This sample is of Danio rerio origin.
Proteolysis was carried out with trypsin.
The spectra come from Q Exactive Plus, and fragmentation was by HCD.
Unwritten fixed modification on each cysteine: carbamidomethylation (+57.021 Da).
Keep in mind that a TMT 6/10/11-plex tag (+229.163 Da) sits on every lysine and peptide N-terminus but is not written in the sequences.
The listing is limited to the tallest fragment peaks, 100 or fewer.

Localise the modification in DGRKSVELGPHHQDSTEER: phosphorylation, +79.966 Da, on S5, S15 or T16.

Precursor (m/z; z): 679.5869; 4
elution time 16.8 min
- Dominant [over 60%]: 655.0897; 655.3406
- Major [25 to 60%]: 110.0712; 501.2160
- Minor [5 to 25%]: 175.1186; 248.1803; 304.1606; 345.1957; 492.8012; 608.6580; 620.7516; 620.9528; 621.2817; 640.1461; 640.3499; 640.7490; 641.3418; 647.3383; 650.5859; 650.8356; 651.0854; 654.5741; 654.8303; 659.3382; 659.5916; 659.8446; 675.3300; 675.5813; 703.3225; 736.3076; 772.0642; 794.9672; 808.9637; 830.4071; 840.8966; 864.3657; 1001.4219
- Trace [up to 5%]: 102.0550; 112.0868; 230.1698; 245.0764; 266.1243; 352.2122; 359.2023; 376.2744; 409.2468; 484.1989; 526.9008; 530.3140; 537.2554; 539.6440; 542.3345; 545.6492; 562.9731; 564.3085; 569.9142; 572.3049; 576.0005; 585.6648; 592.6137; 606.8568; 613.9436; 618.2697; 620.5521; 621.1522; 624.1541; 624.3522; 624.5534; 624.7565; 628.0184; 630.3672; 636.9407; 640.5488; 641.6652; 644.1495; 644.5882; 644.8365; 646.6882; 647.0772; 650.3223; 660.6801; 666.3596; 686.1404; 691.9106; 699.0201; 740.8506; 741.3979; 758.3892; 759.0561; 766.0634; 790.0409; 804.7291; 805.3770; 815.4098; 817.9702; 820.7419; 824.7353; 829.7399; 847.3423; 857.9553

S5 is the site: DGRKS[+79.9663]VELGPHHQDSTEER. Ion(s) y_8++ at 501.2160, y_5 at 621.2817 and y_7 at 864.3657: match for S5, no match for S15. Supporting ion data: y_8++ at 501.2160, y_5 at 621.2817 and y_7 at 864.3657. Fit: S5, not T16.

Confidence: confident
Assigned peaks: precursor-H3PO4++++ M+1 at 655.3406, precursor-H3PO4++++ at 655.0897, y_8++ at 501.2160, imm(H) at 110.0712, y_7 at 864.3657, b_11-H3PO4++ at 808.9637, y_2 at 304.1606, y_1 at 175.1186, y_5 at 621.2817, y_6 at 736.3076, b_7-NH3++ at 647.3383, precursor-NH3++++ at 675.3300, y_8 at 1001.4219, b_5-H3PO4++ at 492.8012, b_1 at 345.1957, precursor-NH3++++ M+1 at 675.5813, y_12++ at 703.3225, cleaved tag at 230.1698, b_11+++ at 572.3049, b_11++ at 857.9553, b_9-H3PO4++ at 691.9106, b_13+++ at 660.6801, imm(R-NH3) at 112.0868, imm(E) at 102.0550, b_6-H3PO4++ at 542.3345, b_7-H3PO4++ at 606.8568, y_10++ at 618.2697, b_14+++ at 699.0201, y_7-NH3 at 847.3423, b_17+++ at 804.7291